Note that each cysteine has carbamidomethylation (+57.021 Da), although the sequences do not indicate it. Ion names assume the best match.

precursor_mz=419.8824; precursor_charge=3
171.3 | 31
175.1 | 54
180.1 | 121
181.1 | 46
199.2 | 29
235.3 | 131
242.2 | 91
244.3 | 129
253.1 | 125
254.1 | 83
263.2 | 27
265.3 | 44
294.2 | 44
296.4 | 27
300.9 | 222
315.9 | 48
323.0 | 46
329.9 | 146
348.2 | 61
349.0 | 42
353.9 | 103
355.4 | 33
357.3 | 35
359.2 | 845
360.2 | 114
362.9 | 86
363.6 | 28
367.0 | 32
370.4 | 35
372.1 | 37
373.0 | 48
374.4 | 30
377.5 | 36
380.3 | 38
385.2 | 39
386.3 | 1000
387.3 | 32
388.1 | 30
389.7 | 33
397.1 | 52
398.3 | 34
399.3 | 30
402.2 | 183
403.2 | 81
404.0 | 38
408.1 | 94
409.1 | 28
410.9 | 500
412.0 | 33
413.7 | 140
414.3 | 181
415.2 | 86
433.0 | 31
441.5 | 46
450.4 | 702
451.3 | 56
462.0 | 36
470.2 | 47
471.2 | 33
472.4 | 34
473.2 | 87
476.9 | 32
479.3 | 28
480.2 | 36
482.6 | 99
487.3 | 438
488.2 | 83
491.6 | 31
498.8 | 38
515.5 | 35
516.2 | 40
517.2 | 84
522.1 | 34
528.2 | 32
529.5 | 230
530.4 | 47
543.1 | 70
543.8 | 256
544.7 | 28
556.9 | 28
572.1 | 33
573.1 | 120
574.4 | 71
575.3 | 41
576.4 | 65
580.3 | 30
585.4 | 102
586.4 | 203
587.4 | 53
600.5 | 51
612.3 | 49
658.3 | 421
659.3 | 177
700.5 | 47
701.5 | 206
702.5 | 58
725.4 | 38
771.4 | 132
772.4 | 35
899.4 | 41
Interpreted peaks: y1 = 175.1; y3 = 359.2; y3++ = 180.1; y4 = 487.3; y5 = 600.5; y5++ = 300.9; b5 = 658.3; b5++ = 329.9; b6 = 771.4; b6++ = 386.3; b7 = 899.4; b7++ = 450.4; y4++ or y2-H2O = 244.3; precursor-H2O+++ = 414.3; y3 13C = 360.2; y4 13C = 488.2; b5 13C = 659.3; b6 13C = 772.4
Interpretation: RGEWEIQPSR
Match confidence: 0.99
Elemental formula: C54H84N18O17 | Precursor mass error: -0.6 ppm | Explained intensity: 47% | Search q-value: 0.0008 | Organism: Mus musculus | Observed mass: 1256.625 Da | Order not fixed by the main ion series: R1-E5, P8-S9

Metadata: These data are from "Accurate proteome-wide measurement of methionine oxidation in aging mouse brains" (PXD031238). The material is from Mus musculus. Conditions of this sample: strain: C57BL/6; material: brain cortex. Digestion: trypsin. Measured on Orbitrap Fusion Lumos (CID). Expect fragment mass errors of up to 0.5 m/z.